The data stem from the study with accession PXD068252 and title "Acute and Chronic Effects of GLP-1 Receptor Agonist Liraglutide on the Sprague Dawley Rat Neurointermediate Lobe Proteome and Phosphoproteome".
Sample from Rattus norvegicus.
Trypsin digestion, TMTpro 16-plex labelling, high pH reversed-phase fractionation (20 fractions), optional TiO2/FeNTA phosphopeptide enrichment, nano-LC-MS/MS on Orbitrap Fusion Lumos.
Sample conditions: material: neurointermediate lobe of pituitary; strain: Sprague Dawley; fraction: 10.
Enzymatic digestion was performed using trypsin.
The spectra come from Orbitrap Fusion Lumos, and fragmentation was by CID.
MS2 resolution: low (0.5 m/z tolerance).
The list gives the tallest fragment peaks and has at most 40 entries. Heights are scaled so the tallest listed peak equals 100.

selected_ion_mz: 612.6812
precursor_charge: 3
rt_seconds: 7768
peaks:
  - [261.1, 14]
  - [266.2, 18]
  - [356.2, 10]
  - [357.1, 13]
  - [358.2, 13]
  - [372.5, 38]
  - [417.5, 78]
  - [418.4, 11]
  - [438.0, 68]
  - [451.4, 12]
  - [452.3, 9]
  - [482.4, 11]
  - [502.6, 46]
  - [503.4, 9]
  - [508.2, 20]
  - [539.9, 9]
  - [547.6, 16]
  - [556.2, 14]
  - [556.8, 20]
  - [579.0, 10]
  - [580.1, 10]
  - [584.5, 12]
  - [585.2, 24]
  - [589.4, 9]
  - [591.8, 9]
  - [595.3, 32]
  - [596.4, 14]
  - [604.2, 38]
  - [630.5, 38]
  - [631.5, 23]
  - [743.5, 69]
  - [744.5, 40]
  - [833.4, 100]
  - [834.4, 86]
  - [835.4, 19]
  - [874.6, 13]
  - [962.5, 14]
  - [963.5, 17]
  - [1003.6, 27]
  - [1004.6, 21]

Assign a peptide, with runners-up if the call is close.
(+304.21)-LVILMEPFDDALR (prob. 99%)

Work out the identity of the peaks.
372.5 -> b4++; 417.5 -> y7++; 438.0 -> b5++; 502.6 -> b6++; 547.6 -> y9++; 589.4 -> y5; 604.2 -> y10++; 630.5 -> b3; 743.5 -> b4; 744.5 -> b4 isotope; 833.4 -> y7; 874.6 -> b5; 962.5 -> y8; 1003.6 -> b6; 1004.6 -> b6 isotope

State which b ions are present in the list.
b3, b4, b5 and b6.

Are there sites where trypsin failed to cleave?
Zero missed sites.

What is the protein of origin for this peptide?
Long-chain-fatty-acid--CoA ligase 6 (Acsl6, P33124), residues 223 to 235.